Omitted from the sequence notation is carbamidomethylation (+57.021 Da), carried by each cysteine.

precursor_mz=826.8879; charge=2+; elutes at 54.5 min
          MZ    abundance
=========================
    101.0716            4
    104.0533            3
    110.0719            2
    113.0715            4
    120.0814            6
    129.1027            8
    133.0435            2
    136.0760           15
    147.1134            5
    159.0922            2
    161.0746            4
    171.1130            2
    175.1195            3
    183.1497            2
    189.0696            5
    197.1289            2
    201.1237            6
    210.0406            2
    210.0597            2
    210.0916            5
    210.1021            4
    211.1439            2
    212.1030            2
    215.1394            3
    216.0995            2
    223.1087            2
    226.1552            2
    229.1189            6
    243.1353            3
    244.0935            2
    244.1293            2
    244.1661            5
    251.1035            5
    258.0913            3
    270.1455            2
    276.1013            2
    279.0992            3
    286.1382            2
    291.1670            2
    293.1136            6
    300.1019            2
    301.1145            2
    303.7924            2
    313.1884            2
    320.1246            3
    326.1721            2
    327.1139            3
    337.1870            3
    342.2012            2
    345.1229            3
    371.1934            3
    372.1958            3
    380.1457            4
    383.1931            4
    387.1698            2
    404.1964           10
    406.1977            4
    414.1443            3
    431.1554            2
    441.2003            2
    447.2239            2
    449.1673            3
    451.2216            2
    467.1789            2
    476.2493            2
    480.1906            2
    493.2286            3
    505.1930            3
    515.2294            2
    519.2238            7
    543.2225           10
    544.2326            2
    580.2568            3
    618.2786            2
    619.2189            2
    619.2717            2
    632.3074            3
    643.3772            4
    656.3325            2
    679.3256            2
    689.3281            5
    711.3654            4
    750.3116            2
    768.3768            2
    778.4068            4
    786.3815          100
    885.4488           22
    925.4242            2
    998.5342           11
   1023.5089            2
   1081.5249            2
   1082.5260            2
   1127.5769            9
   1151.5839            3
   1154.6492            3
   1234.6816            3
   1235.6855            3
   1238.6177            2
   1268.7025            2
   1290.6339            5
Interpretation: GM[Oxidation]SSFELVPGIDCPK
Certainty: firm, 99%
Other possibilities: n/a
PTMs: oxidation on M2
Elemental formula: C71H113N17O24S2
Theoretical neutral mass: 1651.7586 Da
Error: +1.6 ppm
Bond coverage: 10 of 14
Specificity: one end was not made by the enzyme
Order not fixed by the main ion series: G1-F5
Fragment ions: 104.0533: imm. M; 120.0814: imm. F; 129.1027: y1-18; 133.0435: imm. C(cam); 147.1134: y1; 171.1130: int GI; 197.1289: int VP; 201.1237: int ID-28; 215.1394: int EL-28; 226.1552: y2-18; 229.1189: int ID; 243.1353: int EL; 244.1661: y2; 258.0913: int CP; 286.1382: int GID; 342.2012: int ELV; 383.1931: int PGID; 387.1698: y3-17; 404.1964: y3; 519.2238: y4; 543.2225: int PGIDC; 632.3074: y5; 689.3281: y6; 750.3116: b7-18; 768.3768: y7-18; 786.3815: y7; 885.4488: y8; 998.5342: y9; 1127.5769: y10

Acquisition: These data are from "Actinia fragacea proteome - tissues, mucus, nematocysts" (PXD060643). The sample derives from Actinia fragacea. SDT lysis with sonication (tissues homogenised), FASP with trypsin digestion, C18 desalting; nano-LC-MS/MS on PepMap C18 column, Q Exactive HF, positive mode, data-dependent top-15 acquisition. Conditions of this sample: extract: SDT buffer protein extract, trypsin digest. The proteins had been digested by trypsin. Data were collected with HCD fragmentation on Q Exactive HF.